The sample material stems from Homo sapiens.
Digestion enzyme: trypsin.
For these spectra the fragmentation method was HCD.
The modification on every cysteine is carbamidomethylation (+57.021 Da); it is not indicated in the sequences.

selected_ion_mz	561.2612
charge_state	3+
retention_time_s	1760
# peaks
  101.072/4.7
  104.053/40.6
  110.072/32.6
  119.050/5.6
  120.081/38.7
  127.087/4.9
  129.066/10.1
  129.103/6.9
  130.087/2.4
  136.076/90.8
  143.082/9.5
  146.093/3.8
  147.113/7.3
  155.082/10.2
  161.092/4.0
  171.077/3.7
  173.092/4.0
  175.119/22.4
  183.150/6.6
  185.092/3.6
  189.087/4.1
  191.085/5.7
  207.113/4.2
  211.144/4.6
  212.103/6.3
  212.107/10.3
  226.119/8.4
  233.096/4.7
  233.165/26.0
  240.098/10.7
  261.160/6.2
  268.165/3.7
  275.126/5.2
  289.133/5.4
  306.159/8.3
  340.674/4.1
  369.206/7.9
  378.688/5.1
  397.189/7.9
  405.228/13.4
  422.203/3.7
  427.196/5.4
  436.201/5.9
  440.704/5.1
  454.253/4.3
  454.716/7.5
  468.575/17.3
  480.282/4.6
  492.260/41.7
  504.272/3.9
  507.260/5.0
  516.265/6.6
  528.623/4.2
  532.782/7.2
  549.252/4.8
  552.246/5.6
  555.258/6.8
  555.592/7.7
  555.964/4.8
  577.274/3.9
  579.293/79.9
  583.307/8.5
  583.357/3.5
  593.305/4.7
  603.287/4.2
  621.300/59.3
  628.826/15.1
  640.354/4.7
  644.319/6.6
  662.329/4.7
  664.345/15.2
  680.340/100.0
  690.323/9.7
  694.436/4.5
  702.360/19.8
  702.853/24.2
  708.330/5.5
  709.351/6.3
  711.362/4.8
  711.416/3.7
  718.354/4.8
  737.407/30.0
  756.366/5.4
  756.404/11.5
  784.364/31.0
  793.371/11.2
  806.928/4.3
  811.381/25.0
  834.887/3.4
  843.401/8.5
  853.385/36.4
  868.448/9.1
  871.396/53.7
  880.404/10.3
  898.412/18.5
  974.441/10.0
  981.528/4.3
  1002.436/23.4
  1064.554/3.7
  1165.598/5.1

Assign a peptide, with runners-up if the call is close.
SRFTEYSMTSSVMR (0.99)

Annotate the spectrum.
M immonium (104.053) | F immonium (120.081) | Y immonium (136.076) | internal TS-CO (161.092) | internal TS-H2O (171.077) | y1 (175.119) | internal TS (189.087) | internal MT (233.096) | y2-NH3 (289.133) | y2 (306.159) | y6 2+ (340.674) | y7-H2O 2+ (397.189) | y3 (405.228) | b7-H2O 2+ (427.196) | b7 2+ (436.201) | y8-H2O 2+ (440.704) | b4 (492.260) | b9 2+ (552.246) | p-H2O 3+ (555.258) | p-H2O 3+ isotope (555.592) | y5 (579.293) | a5 (593.305) | b5-H2O (603.287) | b5 (621.300) | y6-H2O (662.329) | y6 (680.340) | a6 (756.366) | b6 (784.364) | y7-H2O (793.371) | y7 (811.381) | a7 (843.401) | b7-H2O (853.385) | b7 (871.396) | y8-H2O (880.404) | y8 (898.412) | a8 (974.441) | b8 (1002.436)

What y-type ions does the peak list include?
y1, y2, y3, y5, y6, y7 and y8.